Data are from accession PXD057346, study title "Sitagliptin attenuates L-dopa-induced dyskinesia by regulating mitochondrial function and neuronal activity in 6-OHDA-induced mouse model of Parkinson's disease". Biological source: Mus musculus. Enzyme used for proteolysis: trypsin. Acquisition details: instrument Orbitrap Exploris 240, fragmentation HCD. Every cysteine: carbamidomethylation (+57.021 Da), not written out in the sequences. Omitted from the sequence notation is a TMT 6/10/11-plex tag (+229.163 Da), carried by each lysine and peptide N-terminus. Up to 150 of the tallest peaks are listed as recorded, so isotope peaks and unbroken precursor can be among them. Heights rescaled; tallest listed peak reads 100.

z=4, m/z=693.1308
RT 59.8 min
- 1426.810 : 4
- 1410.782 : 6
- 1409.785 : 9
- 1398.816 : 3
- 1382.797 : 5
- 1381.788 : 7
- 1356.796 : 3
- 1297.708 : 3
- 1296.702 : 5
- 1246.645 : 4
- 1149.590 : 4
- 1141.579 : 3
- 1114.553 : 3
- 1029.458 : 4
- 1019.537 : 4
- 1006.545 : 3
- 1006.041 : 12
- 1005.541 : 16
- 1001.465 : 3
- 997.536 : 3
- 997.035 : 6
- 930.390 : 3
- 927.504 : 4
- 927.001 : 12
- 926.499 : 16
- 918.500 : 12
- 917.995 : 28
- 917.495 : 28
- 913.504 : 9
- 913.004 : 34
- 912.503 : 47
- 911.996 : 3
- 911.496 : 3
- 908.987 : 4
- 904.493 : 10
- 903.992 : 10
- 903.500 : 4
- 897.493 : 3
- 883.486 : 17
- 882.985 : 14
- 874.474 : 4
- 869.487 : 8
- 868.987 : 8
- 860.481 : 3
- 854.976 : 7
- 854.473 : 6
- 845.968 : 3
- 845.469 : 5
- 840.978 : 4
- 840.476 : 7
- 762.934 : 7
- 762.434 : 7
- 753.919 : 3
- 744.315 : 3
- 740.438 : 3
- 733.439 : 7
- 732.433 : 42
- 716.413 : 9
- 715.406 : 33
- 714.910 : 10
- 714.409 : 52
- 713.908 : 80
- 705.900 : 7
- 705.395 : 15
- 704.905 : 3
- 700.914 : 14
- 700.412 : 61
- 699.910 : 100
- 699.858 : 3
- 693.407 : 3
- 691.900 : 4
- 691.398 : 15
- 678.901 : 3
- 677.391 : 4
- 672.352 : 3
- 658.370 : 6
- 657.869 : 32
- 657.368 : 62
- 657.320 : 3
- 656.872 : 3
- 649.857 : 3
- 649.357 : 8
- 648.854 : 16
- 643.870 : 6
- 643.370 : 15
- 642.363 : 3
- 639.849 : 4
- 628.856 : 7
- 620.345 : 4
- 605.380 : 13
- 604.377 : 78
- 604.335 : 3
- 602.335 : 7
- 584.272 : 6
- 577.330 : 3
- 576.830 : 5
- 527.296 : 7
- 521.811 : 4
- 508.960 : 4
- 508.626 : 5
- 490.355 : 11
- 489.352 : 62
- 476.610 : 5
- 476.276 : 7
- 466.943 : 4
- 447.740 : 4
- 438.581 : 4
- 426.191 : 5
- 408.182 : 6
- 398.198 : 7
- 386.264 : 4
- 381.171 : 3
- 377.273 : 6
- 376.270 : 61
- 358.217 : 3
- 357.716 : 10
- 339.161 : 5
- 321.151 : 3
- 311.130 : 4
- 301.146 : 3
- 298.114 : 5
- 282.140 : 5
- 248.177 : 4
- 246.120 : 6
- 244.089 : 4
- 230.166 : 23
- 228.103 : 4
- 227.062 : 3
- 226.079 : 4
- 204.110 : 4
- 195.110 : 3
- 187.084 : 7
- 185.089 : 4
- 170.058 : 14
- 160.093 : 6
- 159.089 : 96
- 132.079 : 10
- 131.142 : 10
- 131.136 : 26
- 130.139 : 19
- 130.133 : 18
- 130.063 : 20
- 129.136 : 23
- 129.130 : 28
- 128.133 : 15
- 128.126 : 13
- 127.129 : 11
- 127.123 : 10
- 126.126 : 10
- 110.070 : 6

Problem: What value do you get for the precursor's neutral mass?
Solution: It is 2768.494 Da, since (m/z − 1.00728) × 4 gives that value.

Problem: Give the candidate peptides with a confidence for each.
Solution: RSENRVVVSGLPPSGSWQDLK
Conf.: 0.99

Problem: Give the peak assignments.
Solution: 126.126: reporter ion, 127.123: reporter ion, 127.129: reporter ion, 128.126: reporter ion, 128.133: reporter ion, 129.130: reporter ion, 129.136: reporter ion, 130.133: reporter ion, 130.139: reporter ion, 131.136: reporter ion, 131.142: reporter ion, 159.089: imm. W, 160.093: imm. W isotope, 185.089: internal-PS, 195.110: internal-PP, 226.079: internal-EN-H2O, 230.166: intact tag, 244.089: internal-EN, 282.140: internal-PPS, 339.161: internal-PPSG, 357.716: y4-H2O++, 358.217: y4-H2O++ isotope, 376.270: y1, 377.273: y1 isotope, 386.264: b1, 426.191: internal-PPSGS, 438.581: b10+++, 476.276: b11+++, 476.610: b11+++ isotope, 489.352: y2, 490.355: y2 isotope, 508.626: b12+++, 508.960: b12+++ isotope, 527.296: b7-NH3++, 576.830: b8-NH3++, 577.330: b8-NH3++ isotope, 602.335: b3, 604.377: y3, 605.380: y3 isotope, 620.345: b9-NH3++, 628.856: b9++, 648.854: b10-NH3++, 649.357: b10-NH3++ isotope, 649.857: b10-NH3++ 2nd isotope, 657.368: b10++, 657.869: b10++ isotope, 658.370: b10++ 2nd isotope, 672.352: y10++, 704.905: b11-H2O++, 705.395: b11-NH3++, 705.900: b11-NH3++ isotope, 713.908: b11++, 714.409: b11++ isotope, 714.910: b11++ 2nd isotope, 732.433: y4, 733.439: y4 isotope, 753.919: b12-NH3++, 762.434: b12++, 762.934: b12++ isotope, 845.469: b14-H2O++, 845.968: b14-H2O++ isotope, 854.473: b14++, 854.976: b14++ isotope, 874.474: b15-NH3++, 882.985: b15++, 883.486: b15++ isotope, 917.495: b16-H2O++, 917.995: b16-H2O++ isotope, 918.500: b16-H2O++ 2nd isotope, 926.499: b16++, 927.001: b16++ isotope, 927.504: b16++ 2nd isotope, 1005.541: y6, 1006.545: y6 isotope, 1019.537: b17++, 1149.590: y8, 1246.645: y9, 1296.702: b10-NH3, 1297.708: b10-NH3 isotope, 1398.816: a11, 1409.785: b11-NH3, 1410.782: b11-NH3 isotope, 1426.810: b11

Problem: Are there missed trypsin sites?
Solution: 2, located after R1 and R5.